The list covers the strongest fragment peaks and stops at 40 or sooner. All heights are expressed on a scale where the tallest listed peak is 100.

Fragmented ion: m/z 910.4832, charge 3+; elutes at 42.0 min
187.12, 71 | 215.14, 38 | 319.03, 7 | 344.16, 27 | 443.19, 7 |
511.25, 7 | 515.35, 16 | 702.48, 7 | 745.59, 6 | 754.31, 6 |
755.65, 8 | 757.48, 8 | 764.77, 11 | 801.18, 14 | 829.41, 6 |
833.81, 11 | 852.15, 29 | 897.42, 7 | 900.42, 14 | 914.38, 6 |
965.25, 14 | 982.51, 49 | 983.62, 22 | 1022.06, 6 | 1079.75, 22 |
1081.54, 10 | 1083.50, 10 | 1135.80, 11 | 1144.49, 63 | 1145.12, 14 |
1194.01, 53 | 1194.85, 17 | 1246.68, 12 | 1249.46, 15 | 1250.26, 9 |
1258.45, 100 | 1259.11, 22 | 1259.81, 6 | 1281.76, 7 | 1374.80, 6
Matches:
#1 TLEVEDNIITLNKYTPQNQPVATK, probability 99%
Calculated mass: 2728.4283 Da; Error: -0.2 ppm; From protein: Peptidase S74 domain-containing protein (Ccel_1519, B8I245); Residues: 1398-1421; Organism: Ruminiclostridium cellulolyticum; Residues the ladder does not order: T1-L2, T10-N12, P16-Q17, N18-Q19, P20-V21, A22-K24
Peak identities: {"y22++": 1258.45, "a2": 187.12, "y20++": 1144.49, "y21++": 1194.01, "y9": 982.51, "b2": 215.14, "y15++": 852.15, "b3": 344.16, "y9 13C": 983.62, "y19++": 1079.75, "y5": 515.35, "y22-H2O++ or y22-NH3++": 1249.46, "y17++": 965.25, "b7 or y14++": 801.18, "y11": 1246.68, "y10": 1083.50, "y7": 757.48, "b8-NH3": 897.42, "y3": 319.03, "b4": 443.19, "y12": 1374.80, "b8": 914.38, "y18++": 1022.06}

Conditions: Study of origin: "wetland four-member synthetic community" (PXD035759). A four-species synthetic wetland community (cellulolytic fermenter, sulfate reducer, hydrogenotrophic and acetoclastic methanogens) was grown on cellulose for 7 days, with or without daily sulfate addition, to study cross-feeding and the response to sulfate intrusion. Sample conditions: organism: Ruminiclostridium cellulolyticum + Desulfovibrio vulgaris + Methanospirillum hungatei + Methanosaeta concilii; strain: H10 + Hildenborough + JF-1 + GP6; material: cells (quad-culture cell pellet); medium: modified VM medium with 10 g/L cellulose. Digestion protease: trypsin. Fragment spectra were generated by HCD and measured on LTQ Orbitrap Elite. MS2 resolution: low (0.5 m/z tolerance).